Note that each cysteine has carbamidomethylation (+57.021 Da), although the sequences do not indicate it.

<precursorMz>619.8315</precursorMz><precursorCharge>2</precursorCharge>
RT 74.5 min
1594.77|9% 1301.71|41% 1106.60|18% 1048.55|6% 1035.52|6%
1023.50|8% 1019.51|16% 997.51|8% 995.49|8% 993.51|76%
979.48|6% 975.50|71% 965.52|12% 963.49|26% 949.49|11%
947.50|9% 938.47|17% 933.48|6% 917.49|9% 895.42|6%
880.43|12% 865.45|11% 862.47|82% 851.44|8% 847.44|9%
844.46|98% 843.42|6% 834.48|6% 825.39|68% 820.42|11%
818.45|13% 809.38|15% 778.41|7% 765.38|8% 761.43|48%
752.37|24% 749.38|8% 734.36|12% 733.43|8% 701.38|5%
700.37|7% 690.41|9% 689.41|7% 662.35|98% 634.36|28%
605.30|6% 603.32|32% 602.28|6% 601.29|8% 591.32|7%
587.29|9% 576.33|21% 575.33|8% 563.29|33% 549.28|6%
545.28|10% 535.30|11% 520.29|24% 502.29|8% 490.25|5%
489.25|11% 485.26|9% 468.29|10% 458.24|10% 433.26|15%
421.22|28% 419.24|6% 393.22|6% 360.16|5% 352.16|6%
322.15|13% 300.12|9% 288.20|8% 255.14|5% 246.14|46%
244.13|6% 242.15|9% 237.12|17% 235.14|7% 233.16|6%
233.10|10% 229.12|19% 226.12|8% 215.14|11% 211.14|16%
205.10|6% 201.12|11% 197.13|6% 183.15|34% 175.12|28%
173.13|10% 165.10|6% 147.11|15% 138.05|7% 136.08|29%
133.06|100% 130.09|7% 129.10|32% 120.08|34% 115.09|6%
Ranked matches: {"AGLPSHVVTMLN": 0.99}
Mods: none
Calculated monoisotopic mass: 1237.6489 Da
Precursor error: -0.4 ppm
Matched intensity: 45%
Bond coverage: 6 of 11
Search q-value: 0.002
Measured neutral mass: 1237.648 Da
Peak annotations: {"y1+": 133.06, "internal-VT-CO": 173.13, "internal-LP-CO": 183.15, "internal-VT": 201.12, "internal-TM-CO": 205.10, "internal-LP": 211.14, "y2-NH3+": 229.12, "internal-TM": 233.10, "b3+": 242.15, "y2+": 246.14, "internal-PSH": 322.15, "y3-NH3+": 360.16, "internal-PSHV": 421.22, "y9-H2O++": 490.25, "internal-PSHVV": 520.29, "a6+": 535.30, "b6-H2O+": 545.28, "b6+": 563.29, "a8+": 733.43, "b8+": 761.43, "a9+": 834.48, "b9-H2O+": 844.46, "b9+": 862.47, "a10+": 965.52, "b10-H2O+": 975.50, "b10+": 993.51, "y9+": 997.51, "b11+": 1106.60}

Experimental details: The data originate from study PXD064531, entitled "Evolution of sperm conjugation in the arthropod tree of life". Conditions of this sample: organism: Cuerna striata; material: spermatostyles (pooled from several males); extract: SDS-PAGE gel slice, in-gel tryptic digest; fraction: gel slice 4. Protease: trypsin. What were the spectra measured on? Orbitrap Fusion Lumos.